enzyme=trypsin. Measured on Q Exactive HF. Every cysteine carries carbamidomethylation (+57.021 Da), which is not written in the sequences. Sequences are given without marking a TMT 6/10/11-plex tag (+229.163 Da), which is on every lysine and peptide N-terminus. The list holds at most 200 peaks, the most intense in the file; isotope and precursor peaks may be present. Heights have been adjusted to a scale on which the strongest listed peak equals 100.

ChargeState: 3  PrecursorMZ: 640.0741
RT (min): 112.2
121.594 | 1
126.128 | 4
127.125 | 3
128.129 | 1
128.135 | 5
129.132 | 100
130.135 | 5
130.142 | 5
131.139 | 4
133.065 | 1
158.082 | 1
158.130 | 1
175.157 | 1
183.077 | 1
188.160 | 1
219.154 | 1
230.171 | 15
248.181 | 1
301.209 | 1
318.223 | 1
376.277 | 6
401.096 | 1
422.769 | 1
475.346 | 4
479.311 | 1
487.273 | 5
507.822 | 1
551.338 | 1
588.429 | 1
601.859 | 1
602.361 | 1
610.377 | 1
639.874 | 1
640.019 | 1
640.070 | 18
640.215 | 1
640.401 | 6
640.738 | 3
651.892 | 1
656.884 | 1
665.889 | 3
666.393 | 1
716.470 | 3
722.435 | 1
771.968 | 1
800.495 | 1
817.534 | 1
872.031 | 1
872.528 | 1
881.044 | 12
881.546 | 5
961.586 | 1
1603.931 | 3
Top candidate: AADKLGSTQIVK
P(correct): 99%
Runners-up: none
Monoisotopic mass: 1917.1867 Da
Matched intensity: 84%
Backbone bonds with an ion: 10 of 11
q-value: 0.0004
Precursor neutral mass: 1917.200 Da
Order not shown by the fragments: A2-D3
Fragment matches:
126.128 reporter ion
127.125 reporter ion
128.129 reporter ion
128.135 reporter ion
129.132 reporter ion
130.135 reporter ion
130.142 reporter ion
131.139 reporter ion
230.171 whole tag
301.209 b(1)
376.277 y(1)
422.769 b(4)^2
475.346 y(2)
479.311 b(5)^2
487.273 b(3)
507.822 b(6)^2
551.338 b(7)^2
588.429 y(3)
601.859 b(8)^2
602.361 b(8)^2 13C
640.070 prec^3
640.401 prec^3 13C
640.738 prec^3 13C2
656.884 b(9)-H2O^2
665.889 b(9)^2
666.393 b(9)^2 13C
716.470 y(9)^2
722.435 b(10)^2
771.968 b(11)^2
817.534 y(5)
961.586 y(7)